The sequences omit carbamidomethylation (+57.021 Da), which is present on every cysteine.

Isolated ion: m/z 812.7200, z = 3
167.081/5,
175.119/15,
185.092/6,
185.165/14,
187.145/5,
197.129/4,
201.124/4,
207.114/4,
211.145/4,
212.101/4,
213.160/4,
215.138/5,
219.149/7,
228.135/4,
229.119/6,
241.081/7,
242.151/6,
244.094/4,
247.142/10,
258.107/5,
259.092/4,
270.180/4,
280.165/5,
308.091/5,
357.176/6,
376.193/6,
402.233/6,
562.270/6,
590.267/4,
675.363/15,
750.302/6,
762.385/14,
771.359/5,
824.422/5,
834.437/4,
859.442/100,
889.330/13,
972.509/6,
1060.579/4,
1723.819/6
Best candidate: VFEEMNVDLQ(deam)EELPSLWNSR, 50%; VFEEMNVDLQEELPSLWNSR isolated at M+1, 30%; VFEEMN(deam)VDLQEELPSLWNSR, 5%
Neutral mass: 2435.138 Da
Peak identities, taking the likeliest candidate:
859.442	y7+
175.119	y1+
675.363	y5+
762.385	y6+
247.142	b2+
219.149	a2+
241.081	int(EE-H2O)
376.193	b3+
972.509	y8+
750.302	b6+
562.270	y4+
185.092	int(PS)
229.119	int(DL)
167.081	int(PS-H2O)
259.092	int(EE)
211.145	int(LP)
201.124	int(SL)

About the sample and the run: Source species: Homo sapiens. Experimental condition: material: colon mucosa biopsy (sigmoid); clinical group: healthy control; method: nanoLC C18, Q Exactive Plus, positive DDA, label-free. Digestion: trypsin. Acquired with HCD fragmentation.